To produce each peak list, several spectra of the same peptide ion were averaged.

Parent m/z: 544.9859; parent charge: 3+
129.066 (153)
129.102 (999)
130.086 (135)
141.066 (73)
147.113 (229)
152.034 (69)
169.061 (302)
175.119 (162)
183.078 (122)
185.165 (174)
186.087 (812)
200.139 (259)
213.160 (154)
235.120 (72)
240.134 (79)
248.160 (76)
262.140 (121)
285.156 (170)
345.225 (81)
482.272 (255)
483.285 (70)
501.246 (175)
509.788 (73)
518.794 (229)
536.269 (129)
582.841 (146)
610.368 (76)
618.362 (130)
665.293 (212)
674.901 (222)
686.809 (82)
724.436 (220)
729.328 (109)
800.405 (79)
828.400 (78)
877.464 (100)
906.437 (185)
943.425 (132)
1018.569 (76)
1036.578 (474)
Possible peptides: {"GQVLAKPGTIK(+58.01)PHTK": "secure, 99%"}
Backbone bonds with an ion: 8 of 14; Residues the ladder does not order: G1-Q2, P7-K11, P12-H13
Peaks accounted for: 147.113 -> y1; 248.160 -> y2; 482.272 -> y4; 1036.578 -> y9; 518.794 -> y9++; 582.841 -> y10++; 618.362 -> y11++; 674.901 -> y12++; 724.436 -> y13++; 483.285 -> y13+++; 186.087 -> b2; 285.156 -> b3; 129.102 -> y1-H2O; 130.086 -> y1-NH3; 1018.569 -> y9-H2O; 509.788 -> y9-H2O++; 169.061 -> b2-NH3; 185.165 -> int. VL-CO; 200.139 -> int. AK; 213.160 -> int. VL; 235.120 -> int. PH

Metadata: Sample organism: Escherichia coli. Fragmented by HCD.